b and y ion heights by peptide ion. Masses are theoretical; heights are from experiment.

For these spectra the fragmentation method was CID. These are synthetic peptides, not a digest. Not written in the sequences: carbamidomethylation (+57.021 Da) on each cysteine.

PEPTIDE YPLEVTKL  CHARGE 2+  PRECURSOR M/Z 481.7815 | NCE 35
400.250; 1.00 [y7^2]
702.440; 0.51 [y6]
703.366; 0.33 [b6]
799.492; 0.24 [y7]
589.356; 0.23 [y5]
460.313; 0.20 [y4]
261.123; 0.17 [b2]
831.461; 0.17 [b7]
361.245; 0.09 [y3]
602.318; 0.09 [b5]
416.234; 0.08 [b7^2]
503.250; 0.08 [b4]
260.197; 0.07 [y2]
374.207; 0.06 [b3]

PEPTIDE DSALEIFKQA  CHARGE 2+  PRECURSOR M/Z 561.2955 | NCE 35
516.772; 1.00 [b9^2]
904.477; 0.42 [b8]
776.383; 0.36 [b7]
629.314; 0.20 [b6]
735.404; 0.20 [y6]
493.277; 0.19 [y4]
606.361; 0.18 [y5]
516.230; 0.17 [b5]
346.208; 0.15 [y3]
218.114; 0.13 [y2]
452.742; 0.11 [b8^2]
387.187; 0.10 [b4]
503.782; 0.07 [y9^2]
274.103; 0.06 [b3]
848.488; 0.05 [y7]
1032.536; 0.05 [b9]
460.266; 0.04 [y8^2]
919.525; 0.03 [y8]
424.747; 0.02 [y7^2]

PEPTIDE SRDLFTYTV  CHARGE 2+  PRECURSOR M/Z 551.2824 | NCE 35
492.743; 1.00 [b8^2]
483.245; 0.74 [y4]
883.431; 0.45 [b7]
720.367; 0.23 [b6]
219.134; 0.21 [y2]
619.320; 0.20 [b5]
984.479; 0.15 [b8]
382.197; 0.12 [y3]
442.219; 0.06 [b7^2]
472.251; 0.06 [b4]
630.313; 0.06 [y5]
507.766; 0.03 [y8^2]
858.424; 0.03 [y7]
236.629; 0.02 [b4^2]

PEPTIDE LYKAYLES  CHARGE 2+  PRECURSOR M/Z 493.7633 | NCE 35
441.242; 1.00 [b7^2]
710.372; 0.73 [y6]
476.287; 0.48 [b4]
881.477; 0.42 [b7]
752.434; 0.35 [b6]
277.155; 0.34 [b2]
639.350; 0.18 [b5]
235.092; 0.11 [y2]
348.177; 0.10 [y3]
873.435; 0.10 [y7]
405.250; 0.08 [b3]
582.277; 0.07 [y5]
376.721; 0.05 [b6^2]
511.240; 0.05 [y4]

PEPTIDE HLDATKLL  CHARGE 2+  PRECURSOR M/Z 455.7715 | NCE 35
390.224; 1.00 [b7^2]
666.357; 0.65 [b6]
660.393; 0.51 [y6]
251.150; 0.49 [b2]
245.186; 0.28 [y2]
538.262; 0.20 [b5]
773.477; 0.15 [y7]
437.214; 0.14 [b4]
366.177; 0.09 [b3]
545.366; 0.09 [y5]
333.682; 0.08 [b6^2]
779.441; 0.06 [b7]
373.281; 0.05 [y3]
474.329; 0.02 [y4]

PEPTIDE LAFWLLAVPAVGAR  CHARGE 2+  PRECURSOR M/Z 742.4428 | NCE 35
570.336; 1.00 [y6]
914.550; 0.66 [b8]
669.404; 0.49 [y7]
815.481; 0.41 [b7]
853.525; 0.33 [y9]
631.360; 0.28 [b5]
685.901; 0.11 [y13^2]
966.609; 0.11 [y10]
518.276; 0.10 [b4]
1181.708; 0.05 [b11]
303.178; 0.04 [y3]
650.382; 0.03 [y12^2]
402.246; 0.02 [y4]
473.283; 0.02 [y5]
1152.689; 0.02 [y11]
332.197; 0.01 [b3]
576.848; 0.01 [y11^2]
1082.640; 0.01 [b10]
1238.730; 0.01 [b12]

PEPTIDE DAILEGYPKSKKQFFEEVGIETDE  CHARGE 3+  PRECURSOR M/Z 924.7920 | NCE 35
1140.599; 1.00 [b20^2]
1205.120; 0.69 [b21^2]
1055.546; 0.59 [b18^2]
1237.110; 0.45 [y21^2]
1116.047; 0.39 [y19^2]
1006.012; 0.32 [b17^2]
1180.568; 0.30 [y20^2]
1255.644; 0.27 [b22^2]
1084.057; 0.16 [b19^2]
1313.158; 0.13 [b23^2]
762.367; 0.11 [b7]
803.435; 0.10 [b14^2]
941.491; 0.10 [b16^2]
891.394; 0.09 [y8]
893.431; 0.09 [y15^2]
876.970; 0.08 [b15^2]
1314.574; 0.08 [y11]
300.155; 0.07 [b3]
493.178; 0.06 [y4]
1087.536; 0.06 [y18^2]
663.283; 0.05 [y6]
859.420; 0.05 [b8]
364.135; 0.04 [y3]
542.282; 0.04 [b5]
1293.652; 0.04 [y22^2]
413.239; 0.03 [b4]
665.872; 0.03 [b12^2]
849.915; 0.03 [y14^2]
263.087; 0.02 [y2]
599.304; 0.02 [b6]
606.262; 0.02 [y5]
729.901; 0.02 [b13^2]
785.867; 0.02 [y13^2]
1020.437; 0.02 [y9]
1074.547; 0.02 [b10]
1202.642; 0.02 [b11]
957.478; 0.01 [y16^2]
987.515; 0.01 [b9]
1167.505; 0.01 [y10]
1329.171; 0.01 [y23^2]
1330.737; 0.01 [b12]

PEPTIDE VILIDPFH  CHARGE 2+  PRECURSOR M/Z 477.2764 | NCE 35
741.393; 1.00 [y6]
213.160; 0.37 [b2]
628.309; 0.26 [y5]
515.225; 0.19 [y4]
326.244; 0.16 [b3]
371.200; 0.13 [y6^2]
439.328; 0.10 [b4]
400.198; 0.06 [y3]
554.355; 0.04 [b5]
427.742; 0.02 [y7^2]
854.477; 0.01 [y7]